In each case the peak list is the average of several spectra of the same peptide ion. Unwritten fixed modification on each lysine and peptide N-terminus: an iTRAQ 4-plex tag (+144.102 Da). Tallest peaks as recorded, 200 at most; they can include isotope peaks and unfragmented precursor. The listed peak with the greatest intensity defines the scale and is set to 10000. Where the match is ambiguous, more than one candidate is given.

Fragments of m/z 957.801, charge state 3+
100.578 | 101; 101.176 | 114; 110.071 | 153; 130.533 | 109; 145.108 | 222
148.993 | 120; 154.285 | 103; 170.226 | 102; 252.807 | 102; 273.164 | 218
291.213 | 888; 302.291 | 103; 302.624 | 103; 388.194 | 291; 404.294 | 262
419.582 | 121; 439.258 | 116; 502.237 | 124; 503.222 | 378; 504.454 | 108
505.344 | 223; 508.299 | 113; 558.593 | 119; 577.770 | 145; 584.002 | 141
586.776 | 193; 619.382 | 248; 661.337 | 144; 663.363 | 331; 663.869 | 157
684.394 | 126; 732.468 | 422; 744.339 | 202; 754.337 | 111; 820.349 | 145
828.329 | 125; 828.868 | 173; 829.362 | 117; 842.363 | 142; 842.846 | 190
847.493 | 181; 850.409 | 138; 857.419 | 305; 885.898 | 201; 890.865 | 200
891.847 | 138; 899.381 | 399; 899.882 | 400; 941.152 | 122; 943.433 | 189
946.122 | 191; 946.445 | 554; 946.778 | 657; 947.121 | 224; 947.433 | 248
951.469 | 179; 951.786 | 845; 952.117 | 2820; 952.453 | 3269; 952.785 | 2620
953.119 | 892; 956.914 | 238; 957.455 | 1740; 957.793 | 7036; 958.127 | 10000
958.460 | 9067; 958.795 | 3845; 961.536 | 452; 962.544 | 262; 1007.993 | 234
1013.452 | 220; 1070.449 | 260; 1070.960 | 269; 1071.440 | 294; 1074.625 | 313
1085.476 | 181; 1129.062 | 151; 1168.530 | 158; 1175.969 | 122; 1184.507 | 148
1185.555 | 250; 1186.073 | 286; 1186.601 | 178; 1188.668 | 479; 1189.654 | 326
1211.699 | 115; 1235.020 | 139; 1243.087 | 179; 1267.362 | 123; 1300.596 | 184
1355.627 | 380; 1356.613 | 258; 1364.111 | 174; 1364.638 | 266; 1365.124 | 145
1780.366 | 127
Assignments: 291.213 y_1 +K, 404.294 y_2 +L, 505.344 y_3 +T, 619.382 y_4 +N, 732.468 y_5 +L, 847.493 y_6 +D, 961.536 y_7 +N, 1074.625 y_8 +I, 1188.668 y_9 +N, 663.363 y_10++ +H, 850.409 y_13++ +MEN, 1007.993 y_16++ +NNS, 1185.555 y_19++ +NQL, 273.164 b_1 +Q, 388.194 b_2 +D, 502.237 b_3 +N, 744.339 b_5 +NQ, 857.419 b_6 +L, 1085.476 b_8 +NN, 842.363 b_13++, 899.381 b_14++ +N, 1070.449 b_17++ +IND, 890.865 b_14-NH3++, 947.433 b_15-NH3++, 951.786 p-H2O+++, 952.117 p-NH3+++, 957.793 p+++, 110.071 Imm-H, 145.108 whole tag, 663.869 y_10++ iso1, 899.882 b_14++ iso1, 952.453 p-NH3+++ iso1, 952.785 p-NH3+++ iso2, 953.119 p-NH3+++ iso3, 958.127 p+++ iso1, 958.460 p+++ iso2, 958.795 p+++ iso3, 962.544 y_7 iso1, 1070.960 b_17++ iso1, 1186.073 y_19++ iso1, 1189.654 y_9 iso1
Rank 1: QDNNQLNNSMENHNINDLNTLK (confidence 0.99)
Mods: only the fixed ones
Formula: C111[13C]6H191N37[15N]2O43S
Calculated mass: 2870.3821 Da
Share of listed intensity explained: 81%
Order not fixed by the main ion series: N4-Q5, M10-N12

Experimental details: Source organism: Plasmodium falciparum. Frag. method: HCD.